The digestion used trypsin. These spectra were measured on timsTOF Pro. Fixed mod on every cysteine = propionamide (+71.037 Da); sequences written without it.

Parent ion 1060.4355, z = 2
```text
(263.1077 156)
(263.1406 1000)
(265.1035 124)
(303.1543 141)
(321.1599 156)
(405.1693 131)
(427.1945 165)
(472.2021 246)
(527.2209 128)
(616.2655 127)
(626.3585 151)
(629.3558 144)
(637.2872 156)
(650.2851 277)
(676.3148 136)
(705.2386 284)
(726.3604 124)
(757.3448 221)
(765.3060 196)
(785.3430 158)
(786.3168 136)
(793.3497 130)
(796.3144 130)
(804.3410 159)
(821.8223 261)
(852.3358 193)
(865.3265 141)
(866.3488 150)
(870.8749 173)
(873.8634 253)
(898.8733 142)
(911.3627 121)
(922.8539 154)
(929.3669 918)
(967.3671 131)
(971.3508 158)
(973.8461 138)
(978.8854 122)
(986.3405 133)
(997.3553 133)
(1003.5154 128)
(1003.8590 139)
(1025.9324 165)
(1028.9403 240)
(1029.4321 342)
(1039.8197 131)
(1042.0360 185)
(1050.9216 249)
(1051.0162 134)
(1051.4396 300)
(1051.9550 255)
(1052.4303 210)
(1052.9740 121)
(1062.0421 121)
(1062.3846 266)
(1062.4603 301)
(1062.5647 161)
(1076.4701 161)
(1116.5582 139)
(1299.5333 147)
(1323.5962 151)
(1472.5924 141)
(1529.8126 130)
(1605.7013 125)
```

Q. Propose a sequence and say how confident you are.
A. CKLEEM(+15.99)GFQDSDGDSQPF (99%)

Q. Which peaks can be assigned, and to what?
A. y2 at 263.14 | b16^2 at 929.37 | p-H2O^2 at 1051.44 | y6 at 650.29 | b14^2 at 821.82 | y7 at 765.31 | y8 at 852.34 | b6-NH3 at 804.34 | y12 at 1299.53 | b2 at 303.15 | b15^2 at 865.33 | y9 at 967.37

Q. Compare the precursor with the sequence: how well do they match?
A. Referenced to the computed m/z of 1060.4328, the error is +2.6 ppm.

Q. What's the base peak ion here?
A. For m/z 263.1406, the assignment is y2: the last 2 residues (PF), charge 1+.

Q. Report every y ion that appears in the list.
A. y2, y6, y7, y8, y9 and y12.